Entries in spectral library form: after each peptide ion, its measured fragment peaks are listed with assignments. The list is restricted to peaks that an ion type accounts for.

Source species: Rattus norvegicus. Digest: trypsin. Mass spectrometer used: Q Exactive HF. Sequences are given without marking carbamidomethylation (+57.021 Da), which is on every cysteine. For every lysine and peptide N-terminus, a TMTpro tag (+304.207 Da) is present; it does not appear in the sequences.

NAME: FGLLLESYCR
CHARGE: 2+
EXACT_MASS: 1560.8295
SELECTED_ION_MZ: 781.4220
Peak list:
112.087/19% [R-NH3 immonium]
120.081/80% [F immonium]
136.076/58% [Y immonium]
158.092/26% [y1-NH3]
175.119/100% [y1]
305.215/72% [whole tag]
318.123/34% [y2-NH3]
424.288/19% [a1]
452.283/41% [b1]
509.304/22% [b2]
585.245/91% [y4]
594.394/14% [a3]
622.388/58% [b3]
714.289/19% [y5]
735.473/64% [b4]
827.372/25% [y6]
848.557/38% [b5]
940.457/33% [y7]
977.600/34% [b6]
1053.540/18% [y8]
1064.632/15% [b7]
1110.562/77% [y9]
Estimated confidence: 0.99

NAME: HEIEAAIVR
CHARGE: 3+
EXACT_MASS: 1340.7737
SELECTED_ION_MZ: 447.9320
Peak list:
110.071/100% [H immonium]
158.092/3% [y1-NH3]
175.119/17% [y1]
221.640/18% [b1^2+]
257.161/5% [y2-NH3]
272.124/4% [int(EAA)]
274.188/5% [y2]
286.162/13% [b2^2+]
305.214/37% [whole tag]
387.271/4% [y3]
414.278/8% [a1]
442.273/28% [b1]
458.308/9% [y4]
529.345/19% [y5]
543.319/3% [a2]
571.315/15% [b2]
640.378/5% [y6-H2O]
658.388/26% [y6]
771.472/10% [y7]
900.515/6% [y8]
Estimated confidence: 0.99

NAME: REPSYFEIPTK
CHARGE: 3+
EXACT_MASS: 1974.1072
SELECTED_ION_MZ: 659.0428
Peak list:
120.081/8% [F immonium]
136.076/5% [Y immonium]
171.113/2% [int(PT-CO)]
199.108/1% [int(PT)]
277.118/2% [int(FE)]
305.214/4% [whole tag]
451.319/14% [y1]
461.316/1% [b1]
552.367/13% [y2]
573.331/2% [b2-NH3]
590.358/3% [b2]
631.410/1% [y3-H2O]
649.420/50% [y3]
757.417/2% [b4-NH3]
762.505/4% [y4]
774.444/2% [b4]
909.510/4% [a5]
920.478/4% [b5-NH3]
937.505/6% [b5]
1056.579/11% [a6]
1067.550/1% [b6-NH3]
1084.574/12% [b6]
1185.621/35% [a7]
1196.589/5% [b7-NH3]
1213.616/100% [b7]
1298.706/16% [a8]
1309.672/1% [b8-NH3]
1326.701/19% [b8]
1423.752/1% [b9]
1496.807/1% [y10-H2O]
1524.802/1% [b10]
Estimated confidence: 0.99

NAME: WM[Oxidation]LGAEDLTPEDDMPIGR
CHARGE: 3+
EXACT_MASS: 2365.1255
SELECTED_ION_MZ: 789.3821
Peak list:
159.092/2% [W immonium]
171.113/2% [int(LG)]
175.119/5% [y1]
183.149/2% [int(PI-CO)]
199.108/6% [int(TP)]
201.087/3% [int(AE)]
201.123/4% [int(DL-CO)]
211.144/2% [int(PI)]
215.139/3% [int(LT)]
227.066/2% [int(ED-H2O)]
227.103/6% [int(PE)]
229.118/2% [int(DL)]
232.140/4% [y2]
245.077/4% [int(ED)]
258.108/2% [int(GAE)]
305.214/6% [whole tag]
312.155/1% [int(DLT-H2O)]
316.114/4% [int(AED)]
330.166/3% [int(DLT)]
342.129/3% [int(PED)]
373.135/4% [int(GAED)]
425.251/4% [y4-NH3]
442.277/17% [y4]
457.156/7% [int(PEDD)]
463.299/3% [a1]
491.294/10% [b1]
573.319/34% [y5]
588.197/2% [int(PEDDM)]
638.329/35% [b2]
687.415/3% [b3-CH4SO]
723.419/3% [a3]
744.437/7% [b4-CH4SO]
751.413/21% [b3]
780.439/2% [a4]
803.372/18% [y7]
808.435/36% [b4]
815.474/4% [b5-CH4SO]
851.478/2% [a5]
879.472/16% [b5]
914.402/2% [y8-H2O]
932.414/15% [y8]
944.518/4% [b6-CH4SO]
1008.518/7% [b6]
1011.456/2% [y9-H2O]
1012.438/2% [y9-NH3]
1029.467/100% [y9]
1059.543/16% [b7-CH4SO]
1105.530/2% [b7-H2O]
1123.542/28% [b7]
1130.515/17% [y10]
1172.629/2% [b8-CH4SO]
1225.588/1% [y11-H2O]
1236.626/4% [b8]
1243.599/4% [y11]
1273.675/2% [b9-CH4SO]
1337.674/6% [b9]
1358.626/3% [y12]
Estimated confidence: 0.99